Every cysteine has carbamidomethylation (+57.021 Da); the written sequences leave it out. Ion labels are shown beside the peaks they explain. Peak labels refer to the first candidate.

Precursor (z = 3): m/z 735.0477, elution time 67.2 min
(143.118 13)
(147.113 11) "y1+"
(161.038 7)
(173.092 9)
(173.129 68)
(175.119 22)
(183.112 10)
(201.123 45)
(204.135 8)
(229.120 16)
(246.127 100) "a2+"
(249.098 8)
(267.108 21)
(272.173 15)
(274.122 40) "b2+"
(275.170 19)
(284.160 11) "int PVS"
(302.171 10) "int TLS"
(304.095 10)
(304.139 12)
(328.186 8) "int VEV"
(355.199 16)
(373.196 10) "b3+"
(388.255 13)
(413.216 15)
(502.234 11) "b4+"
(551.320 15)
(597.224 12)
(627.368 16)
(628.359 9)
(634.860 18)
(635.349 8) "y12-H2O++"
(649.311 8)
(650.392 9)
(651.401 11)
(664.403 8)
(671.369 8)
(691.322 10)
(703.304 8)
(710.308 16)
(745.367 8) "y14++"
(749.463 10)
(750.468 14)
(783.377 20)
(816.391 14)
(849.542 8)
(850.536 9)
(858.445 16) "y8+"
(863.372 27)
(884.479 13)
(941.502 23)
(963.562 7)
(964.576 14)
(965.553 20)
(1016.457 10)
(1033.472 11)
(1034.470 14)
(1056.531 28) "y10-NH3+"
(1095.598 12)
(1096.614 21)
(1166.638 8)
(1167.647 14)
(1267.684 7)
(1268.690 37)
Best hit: CIVEVISDTLSKPSPM[Oxidation]PVSK
Confidence in the match: 90%
PTMs: oxidation on M16
Molecular formula: C95H163N23O32S2
Calculated monoisotopic mass: 2202.1276 Da
Precursor error: -2.9 ppm
Bonds covered: 6 of 19
Source protein: Chromogranin-A (CHGA, P05059)
Apparently also in the isolation window: IMKGEADAMSLDGGYLYIAGK [z=3] - y2+ = 204.135, y3+ = 275.170, y4+ = 388.255, y5+ = 551.320, y6+ = 664.403, b8+ = 816.391, b10+ = 1034.470

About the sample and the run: organism=Bos taurus. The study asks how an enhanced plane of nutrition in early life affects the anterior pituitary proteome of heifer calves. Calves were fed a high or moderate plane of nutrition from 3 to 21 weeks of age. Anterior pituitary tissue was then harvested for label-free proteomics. Experimental condition: material: anterior pituitary; time: 21 weeks of age. Protease for the digest: trypsin. Fragment spectra were generated by HCD and measured on Q Exactive HF.